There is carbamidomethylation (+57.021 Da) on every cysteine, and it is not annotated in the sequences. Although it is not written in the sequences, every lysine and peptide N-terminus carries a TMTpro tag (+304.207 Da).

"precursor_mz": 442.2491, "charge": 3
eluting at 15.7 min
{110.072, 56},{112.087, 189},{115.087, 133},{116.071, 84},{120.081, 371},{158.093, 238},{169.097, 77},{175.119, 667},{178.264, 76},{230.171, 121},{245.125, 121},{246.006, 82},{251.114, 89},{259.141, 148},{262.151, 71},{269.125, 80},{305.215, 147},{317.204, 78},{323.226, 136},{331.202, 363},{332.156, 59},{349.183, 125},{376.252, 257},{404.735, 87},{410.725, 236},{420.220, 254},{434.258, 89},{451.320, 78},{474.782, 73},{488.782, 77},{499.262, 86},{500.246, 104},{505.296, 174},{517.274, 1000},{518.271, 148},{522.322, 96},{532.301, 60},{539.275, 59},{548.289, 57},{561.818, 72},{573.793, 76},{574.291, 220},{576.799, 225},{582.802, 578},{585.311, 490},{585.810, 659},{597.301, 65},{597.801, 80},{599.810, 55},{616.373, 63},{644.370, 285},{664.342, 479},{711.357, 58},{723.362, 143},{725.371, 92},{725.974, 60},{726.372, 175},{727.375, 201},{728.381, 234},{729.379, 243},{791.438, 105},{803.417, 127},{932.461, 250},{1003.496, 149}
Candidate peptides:
* AERFPASSR (99%)
Chemical formula: C51[13C]7H94N16[15N]2O17
Theoretical neutral mass: 1323.7220 Da
Matched intensity: 53%
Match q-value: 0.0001
Organism: Mus musculus
Neutral mass: 1323.725 Da
Peak labels: [(112.087, "imm(R-NH3)"), (120.081, "imm(F)"), (158.093, "y1-NH3"), (169.097, "internal-PA"), (175.119, "y1"), (245.125, "y2-NH3"), (259.141, "y5++"), (262.151, "y2"), (305.215, "cleaved tag"), (331.202, "b3++"), (332.156, "y3-NH3"), (349.183, "y3"), (376.252, "b1"), (404.735, "b4++"), (410.725, "y7++"), (420.220, "y4"), (488.782, "b6++"), (499.262, "y5-H2O"), (500.246, "y5-NH3"), (505.296, "b2"), (517.274, "y5"), (532.301, "b7++"), (644.370, "b3-NH3"), (664.342, "y6"), (791.438, "b4-NH3"), (803.417, "y7-NH3"), (932.461, "y8-NH3")]

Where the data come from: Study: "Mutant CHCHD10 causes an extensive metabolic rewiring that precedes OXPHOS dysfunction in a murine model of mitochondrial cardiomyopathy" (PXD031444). Species sampled: Mus musculus. Sample conditions: material: heart. The proteins were cleaved with trypsin. The spectra come from Orbitrap Fusion Lumos, and fragmentation was by HCD.